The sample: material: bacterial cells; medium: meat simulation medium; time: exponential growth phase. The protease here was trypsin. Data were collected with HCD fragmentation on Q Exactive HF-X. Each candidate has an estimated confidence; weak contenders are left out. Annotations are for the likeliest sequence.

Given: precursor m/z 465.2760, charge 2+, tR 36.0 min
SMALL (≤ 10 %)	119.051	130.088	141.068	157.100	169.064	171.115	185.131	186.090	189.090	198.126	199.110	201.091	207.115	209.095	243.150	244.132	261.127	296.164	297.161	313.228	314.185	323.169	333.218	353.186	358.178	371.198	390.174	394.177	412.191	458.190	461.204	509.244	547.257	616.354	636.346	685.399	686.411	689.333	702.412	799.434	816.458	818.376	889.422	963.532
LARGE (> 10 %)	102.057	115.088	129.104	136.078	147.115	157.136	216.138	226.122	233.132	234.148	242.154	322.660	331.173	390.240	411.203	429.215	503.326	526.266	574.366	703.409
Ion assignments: 147.115 is y1 +K, 702.412 is y6, 816.458 is y7 +N, 130.088 is y1-NH3, 799.434 is y7-NH3
Matches:
  INDEVIVK (prob. 90%)
Chemical formula: C41H72N10O14 | Theoretical neutral mass: 928.5229 Da | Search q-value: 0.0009 | Protein match: DNA ligase (ligA, A0A1D2LXL3) | Taxon: Brochothrix thermosphacta | Stretches of unproven order: D3-V7